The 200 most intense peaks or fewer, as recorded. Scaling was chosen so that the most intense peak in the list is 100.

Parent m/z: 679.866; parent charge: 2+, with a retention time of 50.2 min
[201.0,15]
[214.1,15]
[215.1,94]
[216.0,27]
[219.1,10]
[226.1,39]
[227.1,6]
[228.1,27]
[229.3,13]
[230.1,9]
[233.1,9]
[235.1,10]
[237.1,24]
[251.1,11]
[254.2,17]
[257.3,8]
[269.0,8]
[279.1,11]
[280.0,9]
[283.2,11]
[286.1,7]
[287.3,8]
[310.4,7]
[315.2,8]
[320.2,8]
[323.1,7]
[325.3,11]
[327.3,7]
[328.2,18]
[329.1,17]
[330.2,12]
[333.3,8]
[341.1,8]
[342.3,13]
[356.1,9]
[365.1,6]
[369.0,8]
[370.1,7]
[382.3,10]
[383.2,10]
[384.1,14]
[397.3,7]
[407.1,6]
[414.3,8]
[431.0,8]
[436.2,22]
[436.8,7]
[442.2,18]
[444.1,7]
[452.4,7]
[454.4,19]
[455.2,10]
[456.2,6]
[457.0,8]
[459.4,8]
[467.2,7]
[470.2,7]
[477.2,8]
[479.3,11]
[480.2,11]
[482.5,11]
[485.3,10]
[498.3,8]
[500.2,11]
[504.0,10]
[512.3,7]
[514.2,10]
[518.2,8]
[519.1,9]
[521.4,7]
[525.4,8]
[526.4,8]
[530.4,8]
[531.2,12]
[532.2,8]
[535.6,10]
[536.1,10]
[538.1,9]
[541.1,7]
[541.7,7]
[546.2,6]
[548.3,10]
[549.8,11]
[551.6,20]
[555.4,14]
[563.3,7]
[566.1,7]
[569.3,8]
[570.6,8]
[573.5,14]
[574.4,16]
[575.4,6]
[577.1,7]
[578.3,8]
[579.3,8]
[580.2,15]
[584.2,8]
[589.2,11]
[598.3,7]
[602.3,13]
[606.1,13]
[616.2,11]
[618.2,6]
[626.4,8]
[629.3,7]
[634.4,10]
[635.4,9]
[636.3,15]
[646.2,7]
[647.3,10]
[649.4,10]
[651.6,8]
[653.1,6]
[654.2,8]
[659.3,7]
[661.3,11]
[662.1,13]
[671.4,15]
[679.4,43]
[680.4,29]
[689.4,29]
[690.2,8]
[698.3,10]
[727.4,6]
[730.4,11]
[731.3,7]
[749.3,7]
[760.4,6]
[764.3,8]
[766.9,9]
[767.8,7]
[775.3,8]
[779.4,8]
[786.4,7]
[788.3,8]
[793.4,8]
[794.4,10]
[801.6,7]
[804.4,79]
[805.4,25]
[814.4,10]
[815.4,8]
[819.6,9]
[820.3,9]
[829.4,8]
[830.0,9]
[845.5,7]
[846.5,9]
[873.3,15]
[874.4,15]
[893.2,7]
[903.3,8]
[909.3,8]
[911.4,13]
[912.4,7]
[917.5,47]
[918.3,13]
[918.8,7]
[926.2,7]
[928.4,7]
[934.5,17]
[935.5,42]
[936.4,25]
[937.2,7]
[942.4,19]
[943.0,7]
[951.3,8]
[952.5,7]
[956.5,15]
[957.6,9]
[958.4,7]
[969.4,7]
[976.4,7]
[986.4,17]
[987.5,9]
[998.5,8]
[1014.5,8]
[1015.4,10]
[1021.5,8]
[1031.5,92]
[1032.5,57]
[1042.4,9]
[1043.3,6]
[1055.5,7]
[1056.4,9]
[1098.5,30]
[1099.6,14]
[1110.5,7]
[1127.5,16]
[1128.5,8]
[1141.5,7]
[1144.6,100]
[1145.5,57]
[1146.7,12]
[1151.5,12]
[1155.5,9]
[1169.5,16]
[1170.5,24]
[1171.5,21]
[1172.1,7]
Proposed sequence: TIINLDDRTQVA (prob. 99%)
Chemical formula: C57H99N17O21; Theoretical neutral mass: 1357.7201 Da; Explained intensity: 28%; Cleavages seen: 7 of 11; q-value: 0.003; Stretches of unproven order: T1-I2, R8-Q10, V11-A12
Marked peaks: {"574.4": "y5", "689.4": "y6", "804.4": "y7", "917.5": "y8", "1031.5": "y9", "1144.6": "y10", "215.1": "b2", "328.2": "b3", "442.2": "b4", "555.4": "b5", "1170.5": "b10", "786.4": "y7-H2O", "414.3": "a4", "575.4": "y5 13C", "690.2": "y6 13C", "805.4": "y7 13C", "918.3": "y8 13C", "1032.5": "y9 13C", "1145.5": "y10 13C", "1171.5": "b10 13C"}

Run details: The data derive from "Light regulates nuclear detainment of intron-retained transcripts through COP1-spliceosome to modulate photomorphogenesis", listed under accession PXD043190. The specimen is from Arabidopsis thaliana. The sample: genotype: DCS5 overexpression (YFP tag); treatment: immunoprecipitation bait DCS5 (YFP tag). The peptides come from proteins digested with trypsin. Acquired on Orbitrap Fusion with HCD. Fragment m/z values are accurate only to about 0.5.